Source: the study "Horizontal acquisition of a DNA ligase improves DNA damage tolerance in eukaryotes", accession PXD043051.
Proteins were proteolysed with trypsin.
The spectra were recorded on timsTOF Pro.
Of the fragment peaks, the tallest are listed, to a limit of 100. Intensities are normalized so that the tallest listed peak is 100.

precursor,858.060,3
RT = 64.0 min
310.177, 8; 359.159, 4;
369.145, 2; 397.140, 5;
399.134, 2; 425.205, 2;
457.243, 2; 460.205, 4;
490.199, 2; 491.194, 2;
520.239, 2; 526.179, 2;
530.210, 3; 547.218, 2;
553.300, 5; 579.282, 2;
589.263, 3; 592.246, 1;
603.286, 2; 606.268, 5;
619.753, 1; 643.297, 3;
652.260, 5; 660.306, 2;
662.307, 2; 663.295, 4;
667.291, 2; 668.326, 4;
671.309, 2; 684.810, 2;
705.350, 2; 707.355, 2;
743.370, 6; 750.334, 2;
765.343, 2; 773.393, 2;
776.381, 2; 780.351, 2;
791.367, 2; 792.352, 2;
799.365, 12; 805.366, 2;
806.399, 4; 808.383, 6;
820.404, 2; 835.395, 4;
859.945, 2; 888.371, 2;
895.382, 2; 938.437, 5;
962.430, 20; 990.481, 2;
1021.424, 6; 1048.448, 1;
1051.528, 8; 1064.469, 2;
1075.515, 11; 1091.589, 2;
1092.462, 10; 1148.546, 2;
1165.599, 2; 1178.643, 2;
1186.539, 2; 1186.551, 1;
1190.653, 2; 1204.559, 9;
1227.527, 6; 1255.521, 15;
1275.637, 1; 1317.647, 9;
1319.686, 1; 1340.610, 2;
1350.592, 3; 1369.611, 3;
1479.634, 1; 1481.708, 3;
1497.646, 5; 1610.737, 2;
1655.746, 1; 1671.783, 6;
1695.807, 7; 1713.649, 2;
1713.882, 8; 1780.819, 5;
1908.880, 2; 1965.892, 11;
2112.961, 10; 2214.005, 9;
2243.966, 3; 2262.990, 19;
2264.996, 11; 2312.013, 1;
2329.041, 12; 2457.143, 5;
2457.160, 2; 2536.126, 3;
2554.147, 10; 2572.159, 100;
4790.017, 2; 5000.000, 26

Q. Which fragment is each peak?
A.
y2 +YK	310.18
y3 +D	425.21
y4 +K	553.30
y5 +D	668.33
y6 +M	799.37
y7 +Y	962.43
y8 +L	1075.52
y9 +E	1204.56
y10 +I	1317.65
y12^2+ +AY	776.38
y14 +ND	1780.82
y15 +Q	1908.88
y16 +G	1965.89
y17 +F	2112.96
y18 +T	2214.01
y19 +D	2329.04
y20 +K	2457.14
b3 +DKD	359.16
b4 +T	460.21
b7 +FGQ	792.35
b9 +ND	1021.42
b10 +A	1092.46
b11 +Y	1255.52
b12^2+ +I	684.81
b13 +E	1497.65
b14 +L	1610.74
b19	2262.99
y9-H2O	1186.55
y19-NH3	2312.01
b5-H2O	589.26
b11-NH3^2+	619.75
b12-H2O	1350.59
b13-H2O	1479.63
a10	1064.47
a11	1227.53
precursor	2572.16
int. MDKD	490.20

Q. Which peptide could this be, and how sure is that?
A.
1. DKDTFGQNDAYIELYMDKDYK	99%

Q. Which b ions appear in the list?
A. b3, b4, b7, b9, b10, b11, b12, b13, b14 and b19.

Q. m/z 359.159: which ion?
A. m/z: 359.159 | Ion: b3 | Description: the first 3 residues (DKD), charge 1+

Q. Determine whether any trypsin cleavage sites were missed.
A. 2 skipped, after K2 and K18.

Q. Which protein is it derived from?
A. C2 domain-containing protein (BJG266_LOCUS5911, A0A813RM94, Adineta steineri), residues 18 to 38.